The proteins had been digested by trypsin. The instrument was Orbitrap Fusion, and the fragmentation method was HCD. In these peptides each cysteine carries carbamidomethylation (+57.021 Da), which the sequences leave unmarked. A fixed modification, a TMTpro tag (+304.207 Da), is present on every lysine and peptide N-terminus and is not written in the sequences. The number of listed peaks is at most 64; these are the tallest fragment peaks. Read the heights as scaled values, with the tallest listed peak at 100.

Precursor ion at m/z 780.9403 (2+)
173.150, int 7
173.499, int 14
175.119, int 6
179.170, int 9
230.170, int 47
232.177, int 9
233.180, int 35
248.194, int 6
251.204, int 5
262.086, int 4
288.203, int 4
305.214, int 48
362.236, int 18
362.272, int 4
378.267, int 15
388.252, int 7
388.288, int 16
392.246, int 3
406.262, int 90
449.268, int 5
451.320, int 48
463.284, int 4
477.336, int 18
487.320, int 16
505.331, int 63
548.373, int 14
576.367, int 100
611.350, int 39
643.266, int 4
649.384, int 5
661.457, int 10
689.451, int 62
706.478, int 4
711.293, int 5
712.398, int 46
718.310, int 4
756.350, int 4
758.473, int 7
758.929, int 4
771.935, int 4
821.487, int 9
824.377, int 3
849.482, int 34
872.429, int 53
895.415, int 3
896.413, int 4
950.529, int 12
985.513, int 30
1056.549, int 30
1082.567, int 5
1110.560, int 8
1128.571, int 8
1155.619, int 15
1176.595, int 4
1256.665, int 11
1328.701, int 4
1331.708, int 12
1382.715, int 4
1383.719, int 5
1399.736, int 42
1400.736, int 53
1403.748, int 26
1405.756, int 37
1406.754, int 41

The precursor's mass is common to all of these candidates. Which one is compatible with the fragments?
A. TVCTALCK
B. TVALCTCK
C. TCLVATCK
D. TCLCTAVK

Choice B (TVALCTCK).

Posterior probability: 99%
What each peak is: 262.086 int(CT), 305.214 tag ion, 378.267 a1, 406.262 b1, 451.320 y1, 477.336 a2, 487.320 b2-H2O, 505.331 b2, 548.373 a3, 576.367 b3, 611.350 y2, 661.457 a4, 689.451 b4, 712.398 y3, 771.935 prec-H2O^2, 821.487 a5, 849.482 b5, 872.429 y4, 950.529 b6, 985.513 y5, 1056.549 y6, 1082.567 a7, 1110.560 b7, 1155.619 y7